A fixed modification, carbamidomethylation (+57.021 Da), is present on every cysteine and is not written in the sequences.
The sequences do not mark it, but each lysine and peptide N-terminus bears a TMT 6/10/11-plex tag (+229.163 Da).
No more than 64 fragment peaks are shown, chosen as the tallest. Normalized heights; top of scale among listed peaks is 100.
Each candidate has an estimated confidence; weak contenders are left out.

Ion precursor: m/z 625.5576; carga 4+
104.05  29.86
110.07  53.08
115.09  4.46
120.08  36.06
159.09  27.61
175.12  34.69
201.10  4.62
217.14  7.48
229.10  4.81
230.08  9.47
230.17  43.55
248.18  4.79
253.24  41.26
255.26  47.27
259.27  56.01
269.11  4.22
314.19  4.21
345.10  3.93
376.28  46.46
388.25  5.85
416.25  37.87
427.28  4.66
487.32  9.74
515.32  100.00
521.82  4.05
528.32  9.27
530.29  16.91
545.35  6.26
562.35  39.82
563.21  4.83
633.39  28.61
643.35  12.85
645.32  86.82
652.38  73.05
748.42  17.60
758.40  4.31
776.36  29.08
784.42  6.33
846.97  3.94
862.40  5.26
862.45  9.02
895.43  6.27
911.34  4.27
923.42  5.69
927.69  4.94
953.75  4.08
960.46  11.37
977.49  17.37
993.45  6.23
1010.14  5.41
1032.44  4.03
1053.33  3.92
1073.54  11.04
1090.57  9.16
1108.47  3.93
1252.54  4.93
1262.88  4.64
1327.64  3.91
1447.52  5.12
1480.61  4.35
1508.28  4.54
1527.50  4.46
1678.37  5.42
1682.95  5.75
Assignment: WNDMFSQDRLDAMDTLRR [high]
Mods: only the fixed ones | Chemical formula: C103[13C]4H168N31[15N]O33S2 | Backbone bonds with an ion: 10 of 17 | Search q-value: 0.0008 | Source protein: Mitochondria-eating protein (MGAL_10B062351, A0A8B6E895) | Organism: Mytilus galloprovincialis | Observed mass: 2498.201 Da
Fragment matches: 175.12 [y1], 545.35 [y4], 862.45 [y7], 977.49 [y8], 1090.57 [y9], 416.25 [b1], 530.29 [b2], 645.32 [b3], 776.36 [b4], 923.42 [b5], 314.19 [y2-NH3], 427.28 [y3-NH3], 528.32 [y4-NH3], 643.35 [y5-NH3], 960.46 [y8-NH3], 1073.54 [y9-NH3], 388.25 [a1], 895.43 [a5], 104.05 [immonium M], 120.08 [immonium F], 159.09 [immonium W], 230.17 [intact tag]

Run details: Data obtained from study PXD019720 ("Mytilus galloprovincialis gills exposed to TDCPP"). Source species: Mytilus galloprovincialis. Experimental condition: run type: fraction series; material: gills; mixed conditions: control, solvent control (acetone) and TDCPP 10 µg/L at 7 and 28 days; extract: high pH reversed-phase peptide fraction; fraction: fraction 6. The proteins had been digested by trypsin. The data come from LTQ Orbitrap Elite.